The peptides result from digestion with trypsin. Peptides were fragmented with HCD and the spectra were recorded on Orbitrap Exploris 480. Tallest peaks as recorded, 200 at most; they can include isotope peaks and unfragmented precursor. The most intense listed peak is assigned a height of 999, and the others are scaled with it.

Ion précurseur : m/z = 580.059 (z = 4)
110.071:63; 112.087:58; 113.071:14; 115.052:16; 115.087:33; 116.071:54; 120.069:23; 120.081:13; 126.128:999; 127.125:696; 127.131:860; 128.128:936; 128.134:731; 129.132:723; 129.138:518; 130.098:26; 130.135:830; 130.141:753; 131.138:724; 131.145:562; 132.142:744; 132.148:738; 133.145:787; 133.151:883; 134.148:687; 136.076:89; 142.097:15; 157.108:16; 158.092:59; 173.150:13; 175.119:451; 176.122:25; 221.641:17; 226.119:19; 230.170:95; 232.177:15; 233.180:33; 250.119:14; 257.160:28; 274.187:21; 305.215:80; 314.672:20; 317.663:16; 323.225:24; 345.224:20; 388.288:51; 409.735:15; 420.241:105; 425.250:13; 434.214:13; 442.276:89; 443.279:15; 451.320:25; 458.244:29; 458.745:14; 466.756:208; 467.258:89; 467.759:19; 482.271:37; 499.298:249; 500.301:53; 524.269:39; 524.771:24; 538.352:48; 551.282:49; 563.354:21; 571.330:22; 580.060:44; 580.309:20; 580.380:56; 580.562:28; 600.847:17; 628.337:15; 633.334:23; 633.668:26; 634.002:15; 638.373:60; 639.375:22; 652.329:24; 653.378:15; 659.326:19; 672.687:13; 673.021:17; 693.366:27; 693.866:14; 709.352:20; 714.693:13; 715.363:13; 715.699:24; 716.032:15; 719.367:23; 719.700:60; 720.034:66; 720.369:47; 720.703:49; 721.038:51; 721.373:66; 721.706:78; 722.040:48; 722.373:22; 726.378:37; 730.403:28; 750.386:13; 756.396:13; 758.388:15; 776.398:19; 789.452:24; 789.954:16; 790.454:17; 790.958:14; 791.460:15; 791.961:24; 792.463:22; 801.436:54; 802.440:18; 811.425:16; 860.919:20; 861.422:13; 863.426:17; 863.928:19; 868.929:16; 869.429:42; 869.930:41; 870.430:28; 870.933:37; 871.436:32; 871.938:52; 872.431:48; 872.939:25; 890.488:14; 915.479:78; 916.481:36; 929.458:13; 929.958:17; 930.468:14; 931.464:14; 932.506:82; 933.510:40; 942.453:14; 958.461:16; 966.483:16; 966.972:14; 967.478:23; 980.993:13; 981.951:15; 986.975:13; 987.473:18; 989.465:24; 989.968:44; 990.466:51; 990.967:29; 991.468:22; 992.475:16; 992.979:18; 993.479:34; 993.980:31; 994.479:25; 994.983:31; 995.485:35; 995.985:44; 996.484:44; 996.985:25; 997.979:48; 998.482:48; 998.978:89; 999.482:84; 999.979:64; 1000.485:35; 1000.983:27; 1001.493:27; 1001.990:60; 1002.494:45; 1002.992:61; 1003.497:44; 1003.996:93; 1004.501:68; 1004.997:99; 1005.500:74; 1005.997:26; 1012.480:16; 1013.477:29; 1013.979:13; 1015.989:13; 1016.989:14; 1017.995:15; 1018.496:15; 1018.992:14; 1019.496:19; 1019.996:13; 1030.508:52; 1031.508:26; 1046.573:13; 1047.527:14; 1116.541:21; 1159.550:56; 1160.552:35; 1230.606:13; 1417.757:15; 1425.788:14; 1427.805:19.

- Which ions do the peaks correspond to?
    126.128 reporter
  128.128 reporter
  133.151 reporter
  127.131 reporter
  130.135 reporter
  133.145 reporter
  130.141 reporter
  132.142 reporter
  132.148 reporter
  128.134 reporter
  131.138 reporter
  129.132 reporter
  127.125 reporter
  134.148 reporter
  131.145 reporter
  129.138 reporter
  175.119 y1+
  499.298 y5+
  466.756 y8++
  420.241 b1+
  442.276 y4+
  467.258 y8++ 13C
  136.076 Y immonium
  932.506 y8+
  305.215 cleaved tag
  915.479 y8-NH3+
  638.373 y6-NH3+
  158.092 y1-NH3+
  112.087 R-NH3 immonium
  1159.550 y10-NH3+
  801.436 y7-NH3+
  500.301 y5+ 13C
  1030.508 y9-NH3+
  551.282 b2+
  580.060 parent++++
  933.510 y8+ 13C
  524.269 y9++
  482.271 y5-NH3+
  916.481 y8-NH3+ 13C
  1160.552 y10-NH3+ 13C
  458.244 y8-NH3++
  580.562 parent++++ 13C2
  257.160 y2-NH3+
  693.366 b7++
  1031.508 y9-NH3+ 13C
  633.668 y14+++ 13C
  176.122 y1+ 13C
  652.329 b3+
  524.771 y9++ 13C
  633.334 y14+++
  571.330 b5++
  639.375 y6-NH3+ 13C
  274.187 y2+
  709.352 b4+
  345.224 y3+
  580.309 parent++++ 13C
  226.119 int GPA
  467.759 y8++ 13C2
  802.440 y7-NH3+ 13C
  929.958 b11-NH3++
  221.641 y4++
  157.108 y1-H2O+
  443.279 y4+ 13C
  634.002 y14+++ 13C2
  409.735 y7++
  1047.527 y9+
  693.866 b7++ 13C
  930.468 b11-NH3++ 13C
  458.745 y8-NH3++ 13C
  434.214 int NYR
  425.250 y4-NH3+
  750.386 b8++

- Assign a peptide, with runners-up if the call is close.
  (tmtpro)-DMTGK(tmtpro)EDNYRGPAVR
Reliability: high, 99%

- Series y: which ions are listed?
  y1, y2, y3, y4, y5, y7, y8, y9 and y14.

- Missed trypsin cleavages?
  Missed cleavages: 2; C-terminal to K5 and R10.